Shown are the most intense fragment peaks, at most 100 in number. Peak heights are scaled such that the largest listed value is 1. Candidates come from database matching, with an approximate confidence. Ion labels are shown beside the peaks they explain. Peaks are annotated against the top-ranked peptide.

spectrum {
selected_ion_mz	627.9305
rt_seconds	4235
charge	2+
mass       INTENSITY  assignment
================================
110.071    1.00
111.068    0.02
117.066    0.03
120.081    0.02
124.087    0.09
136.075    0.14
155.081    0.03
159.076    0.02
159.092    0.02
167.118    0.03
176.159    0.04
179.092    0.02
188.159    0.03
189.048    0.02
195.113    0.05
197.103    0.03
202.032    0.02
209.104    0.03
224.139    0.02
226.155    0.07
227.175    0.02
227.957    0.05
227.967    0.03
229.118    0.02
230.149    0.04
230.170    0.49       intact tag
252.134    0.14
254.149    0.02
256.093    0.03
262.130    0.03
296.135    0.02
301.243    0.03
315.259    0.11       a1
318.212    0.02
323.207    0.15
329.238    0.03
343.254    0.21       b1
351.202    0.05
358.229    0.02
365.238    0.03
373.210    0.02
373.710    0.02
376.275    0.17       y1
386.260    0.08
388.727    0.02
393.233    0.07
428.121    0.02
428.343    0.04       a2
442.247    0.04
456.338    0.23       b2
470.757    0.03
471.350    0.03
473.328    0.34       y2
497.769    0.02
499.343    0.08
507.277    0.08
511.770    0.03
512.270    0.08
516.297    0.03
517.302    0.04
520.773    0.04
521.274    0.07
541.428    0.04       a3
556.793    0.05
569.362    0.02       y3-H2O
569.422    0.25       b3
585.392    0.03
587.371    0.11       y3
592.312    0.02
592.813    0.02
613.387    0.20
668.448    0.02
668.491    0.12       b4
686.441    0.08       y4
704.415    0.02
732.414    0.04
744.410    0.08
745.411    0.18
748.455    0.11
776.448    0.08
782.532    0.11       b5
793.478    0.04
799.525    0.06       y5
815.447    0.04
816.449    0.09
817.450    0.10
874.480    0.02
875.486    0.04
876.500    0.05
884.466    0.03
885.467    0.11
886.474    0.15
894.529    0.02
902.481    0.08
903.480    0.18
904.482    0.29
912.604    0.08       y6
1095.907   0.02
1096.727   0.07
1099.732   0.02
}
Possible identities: {"[+229.1629]-LLLVNPK[+229.1629]": 0.99}
Calculated monoisotopic mass: 1253.8477 Da; Error: -1.0 ppm; Bond coverage: 6 of 6; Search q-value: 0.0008; Protein match: Ribosome biogenesis protein BOP1 homolog (CG5033, Q7K0Y1); Protein positions: 513-519; Species: Drosophila melanogaster; Precursor neutral mass: 1253.846 Da; Order not fixed by the main ion series: none

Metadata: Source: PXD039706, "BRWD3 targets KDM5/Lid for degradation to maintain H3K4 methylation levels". The biological material was derived from Drosophila melanogaster. Protease: trypsin. Note that the data were acquired on Orbitrap Fusion with HCD fragmentation.